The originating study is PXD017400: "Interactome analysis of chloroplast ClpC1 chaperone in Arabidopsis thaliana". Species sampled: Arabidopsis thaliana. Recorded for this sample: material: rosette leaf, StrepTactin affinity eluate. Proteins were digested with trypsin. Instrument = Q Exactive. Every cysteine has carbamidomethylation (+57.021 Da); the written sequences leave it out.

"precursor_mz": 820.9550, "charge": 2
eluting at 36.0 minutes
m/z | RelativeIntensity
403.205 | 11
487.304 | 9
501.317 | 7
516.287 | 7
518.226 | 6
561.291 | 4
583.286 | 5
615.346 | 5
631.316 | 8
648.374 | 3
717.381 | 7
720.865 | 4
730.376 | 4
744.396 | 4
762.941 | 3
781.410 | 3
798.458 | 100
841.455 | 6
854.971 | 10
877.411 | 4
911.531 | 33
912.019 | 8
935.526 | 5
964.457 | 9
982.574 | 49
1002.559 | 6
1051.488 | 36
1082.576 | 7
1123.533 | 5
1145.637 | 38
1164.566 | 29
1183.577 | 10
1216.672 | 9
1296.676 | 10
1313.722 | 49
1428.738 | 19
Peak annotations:
798.458,y7
982.574,y9
1313.722,y12
1145.637,y10
911.531,y8
1428.738,y13
1296.676,y12-17
1216.672,y11
487.304,y4
516.287,internal PAYAL
730.376,b7
781.410,y7-17
Likeliest peptide: VIDPAYALPVDVVNR (prob. 99%)
Modifications: none | Molecular formula: C75H121N19O22 | Monoisotopic mass: 1639.8934 Da | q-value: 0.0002